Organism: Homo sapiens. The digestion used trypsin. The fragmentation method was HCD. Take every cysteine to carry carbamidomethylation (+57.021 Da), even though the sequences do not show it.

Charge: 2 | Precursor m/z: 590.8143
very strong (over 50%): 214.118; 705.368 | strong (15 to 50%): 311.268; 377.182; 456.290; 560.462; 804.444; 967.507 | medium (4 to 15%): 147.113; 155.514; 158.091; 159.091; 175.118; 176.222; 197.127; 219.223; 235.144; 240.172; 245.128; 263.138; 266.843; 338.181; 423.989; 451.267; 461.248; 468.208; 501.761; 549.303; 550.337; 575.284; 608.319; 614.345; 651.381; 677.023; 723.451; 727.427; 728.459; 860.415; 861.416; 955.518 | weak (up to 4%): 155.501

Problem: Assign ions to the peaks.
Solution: y5 at 705.368; b2 at 214.118; b3 at 377.182; y6 at 804.444; y7 at 967.507; int(VY-CO) at 235.144; y3 at 461.248; int(VY) at 263.138; int(PF) at 245.128; y4 at 608.319; y1 at 147.113; int(VP) at 197.127; imm W at 159.091

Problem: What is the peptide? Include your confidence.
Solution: [+43.0058]-AVYVPFWQK
Match confidence: 90%

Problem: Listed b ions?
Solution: b2 and b3.

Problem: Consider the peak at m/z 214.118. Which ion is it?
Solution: mz=214.118; ion=b2; description=the first 2 residues (AV), charge 1+

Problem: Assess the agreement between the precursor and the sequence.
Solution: Error in ppm: +5.4 (calculated m/z 590.8111).